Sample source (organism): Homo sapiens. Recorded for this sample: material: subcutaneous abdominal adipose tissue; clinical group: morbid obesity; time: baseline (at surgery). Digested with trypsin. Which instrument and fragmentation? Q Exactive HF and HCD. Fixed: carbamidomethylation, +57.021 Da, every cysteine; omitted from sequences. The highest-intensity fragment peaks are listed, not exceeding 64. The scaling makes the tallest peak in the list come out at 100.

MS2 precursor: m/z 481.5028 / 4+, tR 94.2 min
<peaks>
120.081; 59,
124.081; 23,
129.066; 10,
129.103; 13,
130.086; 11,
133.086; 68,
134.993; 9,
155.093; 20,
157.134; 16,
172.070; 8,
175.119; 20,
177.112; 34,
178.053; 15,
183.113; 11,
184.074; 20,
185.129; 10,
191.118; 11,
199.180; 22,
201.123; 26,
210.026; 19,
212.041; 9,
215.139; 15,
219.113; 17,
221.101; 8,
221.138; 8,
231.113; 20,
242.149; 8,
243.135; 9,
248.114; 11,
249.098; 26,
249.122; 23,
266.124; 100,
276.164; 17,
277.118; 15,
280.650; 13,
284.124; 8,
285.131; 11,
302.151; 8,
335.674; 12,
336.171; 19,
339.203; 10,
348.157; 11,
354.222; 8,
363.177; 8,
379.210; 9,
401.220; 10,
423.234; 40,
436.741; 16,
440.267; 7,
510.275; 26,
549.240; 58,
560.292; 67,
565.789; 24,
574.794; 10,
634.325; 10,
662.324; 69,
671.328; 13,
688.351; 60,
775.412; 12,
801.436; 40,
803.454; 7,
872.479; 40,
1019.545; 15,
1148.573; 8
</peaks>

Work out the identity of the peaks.
175.119 y1 | 276.164 y2 | 423.234 y3 | 560.292 y4 | 280.650 y4++ | 688.351 y5 | 801.436 y6 | 401.220 y6++ | 872.479 y7 | 436.741 y7++ | 1019.545 y8 | 510.275 y8++ | 1148.573 y9 | 574.794 y9++ | 266.124 b2 | 363.177 b3 | 549.240 b5 | 662.324 b6 | 775.412 b7 | 671.328 y5-NH3 | 335.674 y5-H2O++ | 336.171 y5-NH3++ | 565.789 y9-H2O++ | 248.114 b2-H2O | 249.098 b2-NH3 | 634.325 a6 | 157.134 int AL-CO | 185.129 int AL | 191.118 int FA-CO | 215.139 int LE-CO | 219.113 int FA | 231.113 int FT-H2O | 242.149 int LQ | 243.135 int LE | 249.122 int FT | 277.118 int EF | 284.124 int PAD | 348.157 int EFA | 379.210 int LQH | 120.081 imm F

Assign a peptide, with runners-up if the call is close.
HQPADLLEFALQHFTR (0.99)

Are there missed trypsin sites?
Missed sites: 0.

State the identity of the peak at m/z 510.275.
Ion y8++ is the peak at m/z 510.275: the last 8 residues (FALQHFTR), charge 2+.

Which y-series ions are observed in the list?
y1, y2, y3, y4, y5, y6, y7, y8 and y9.

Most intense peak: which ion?
m/z 266.124: b2, the first 2 residues (HQ), charge 1+.